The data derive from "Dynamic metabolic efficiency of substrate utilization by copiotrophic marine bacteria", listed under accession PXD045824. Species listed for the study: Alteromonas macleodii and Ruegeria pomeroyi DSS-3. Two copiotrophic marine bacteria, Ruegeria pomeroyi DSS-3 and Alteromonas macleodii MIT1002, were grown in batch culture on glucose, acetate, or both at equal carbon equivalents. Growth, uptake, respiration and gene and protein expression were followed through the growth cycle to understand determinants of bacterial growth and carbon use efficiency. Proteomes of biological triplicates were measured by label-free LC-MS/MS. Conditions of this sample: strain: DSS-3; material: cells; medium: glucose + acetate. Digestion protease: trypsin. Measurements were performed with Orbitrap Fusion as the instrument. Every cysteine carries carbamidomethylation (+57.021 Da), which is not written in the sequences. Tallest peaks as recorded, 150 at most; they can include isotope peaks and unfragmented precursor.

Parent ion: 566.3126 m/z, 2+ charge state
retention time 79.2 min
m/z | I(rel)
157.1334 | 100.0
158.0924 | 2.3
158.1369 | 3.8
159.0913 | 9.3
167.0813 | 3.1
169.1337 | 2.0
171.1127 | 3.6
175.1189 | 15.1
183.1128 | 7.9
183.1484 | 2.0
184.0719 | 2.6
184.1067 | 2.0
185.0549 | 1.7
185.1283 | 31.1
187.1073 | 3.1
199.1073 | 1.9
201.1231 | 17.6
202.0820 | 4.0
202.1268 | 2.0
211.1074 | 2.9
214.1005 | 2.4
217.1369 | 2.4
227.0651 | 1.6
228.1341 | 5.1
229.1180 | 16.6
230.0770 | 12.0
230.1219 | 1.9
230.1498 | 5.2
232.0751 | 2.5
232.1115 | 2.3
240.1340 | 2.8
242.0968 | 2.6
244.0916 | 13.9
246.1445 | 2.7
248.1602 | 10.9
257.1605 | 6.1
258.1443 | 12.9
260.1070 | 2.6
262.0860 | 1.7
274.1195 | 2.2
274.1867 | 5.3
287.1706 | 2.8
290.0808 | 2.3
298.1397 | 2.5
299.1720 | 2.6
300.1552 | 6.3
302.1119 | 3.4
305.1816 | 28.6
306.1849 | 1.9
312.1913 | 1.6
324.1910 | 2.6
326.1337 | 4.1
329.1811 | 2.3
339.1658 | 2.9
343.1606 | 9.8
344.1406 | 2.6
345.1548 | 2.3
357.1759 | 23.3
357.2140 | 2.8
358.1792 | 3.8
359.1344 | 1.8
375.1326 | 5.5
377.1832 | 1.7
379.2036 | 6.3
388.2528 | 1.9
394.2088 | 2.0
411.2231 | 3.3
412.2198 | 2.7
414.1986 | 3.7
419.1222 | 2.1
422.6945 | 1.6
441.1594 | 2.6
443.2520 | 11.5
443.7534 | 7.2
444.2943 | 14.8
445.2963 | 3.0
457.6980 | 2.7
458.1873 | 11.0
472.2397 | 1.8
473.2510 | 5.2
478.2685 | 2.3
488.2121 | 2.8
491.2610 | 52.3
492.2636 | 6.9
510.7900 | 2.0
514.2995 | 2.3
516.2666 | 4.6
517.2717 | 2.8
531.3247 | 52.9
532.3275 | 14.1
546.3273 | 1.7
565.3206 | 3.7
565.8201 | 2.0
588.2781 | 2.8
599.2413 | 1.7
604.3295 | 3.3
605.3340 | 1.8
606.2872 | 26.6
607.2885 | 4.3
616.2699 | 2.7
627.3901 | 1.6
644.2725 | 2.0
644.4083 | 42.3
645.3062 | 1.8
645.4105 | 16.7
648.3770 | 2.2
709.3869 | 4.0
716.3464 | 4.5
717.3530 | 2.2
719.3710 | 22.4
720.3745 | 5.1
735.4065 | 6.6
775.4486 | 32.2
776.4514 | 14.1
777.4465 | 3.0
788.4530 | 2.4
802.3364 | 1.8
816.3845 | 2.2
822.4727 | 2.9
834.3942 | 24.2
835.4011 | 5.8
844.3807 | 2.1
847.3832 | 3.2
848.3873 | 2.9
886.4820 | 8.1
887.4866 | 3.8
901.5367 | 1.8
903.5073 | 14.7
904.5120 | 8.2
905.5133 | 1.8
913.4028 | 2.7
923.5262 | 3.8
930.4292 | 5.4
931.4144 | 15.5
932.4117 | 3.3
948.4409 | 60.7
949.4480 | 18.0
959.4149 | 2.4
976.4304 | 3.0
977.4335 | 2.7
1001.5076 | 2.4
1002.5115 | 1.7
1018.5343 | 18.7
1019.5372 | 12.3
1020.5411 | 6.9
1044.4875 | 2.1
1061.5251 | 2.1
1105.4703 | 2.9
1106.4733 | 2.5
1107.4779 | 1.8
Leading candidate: IDQMISGIVR (confidence 99%)
Modified residues: none
Molecular formula: C48H86N14O15S
Theoretical neutral mass: 1130.6118 Da
Error: -1.0 ppm
Explained intensity: 37%
Bond coverage: 8 of 9
Protein: Transcriptional repressor NrdR (nrdR, Q5LSL4)
Species: Ruegeria pomeroyi
Residues whose order the peaks leave open: G7-I8
Peak annotations: y1-17 = 158.09, y1 = 175.12, a2 = 201.12, a2 isotope = 202.13, b2-18 = 211.11, b2 = 229.12, b2 isotope = 230.12, int. ISG-18 = 240.13, y2-17 = 257.16, int. ISG = 258.14, y2 = 274.19, a3 = 329.18, b3-18 = 339.17, b3 = 357.18, int. SGIV = 357.21, b3 isotope = 358.18, int. DQM = 375.13, y8-18^2+ = 443.25, y8-18^2+ isotope = 443.75, y4 = 444.29, y4 isotope = 445.30, b4 = 488.21, y5-17 = 514.30, y5 = 531.32, y5 isotope = 532.33, y6 = 644.41, y6 isotope = 645.41, y7 = 775.45, y7 isotope = 776.45, y8-17 = 886.48, y8-17 isotope = 887.49, y8 = 903.51, y8 isotope = 904.51, y8 2nd isotope = 905.51, y9-17 = 1001.51, y9-17 isotope = 1002.51, y9 = 1018.53, y9 isotope = 1019.54, y9 2nd isotope = 1020.54
Likely interfering peptide: ALNDLDWGTK/2 at m/z 566.78, with b2 = 185.13, y2 = 248.16, b3 = 299.17, y3 = 305.18, b4 = 414.20, y4 = 491.26, y5 = 606.29, y6 = 719.37, y7 = 834.39, y8 = 948.44, y9 = 1061.53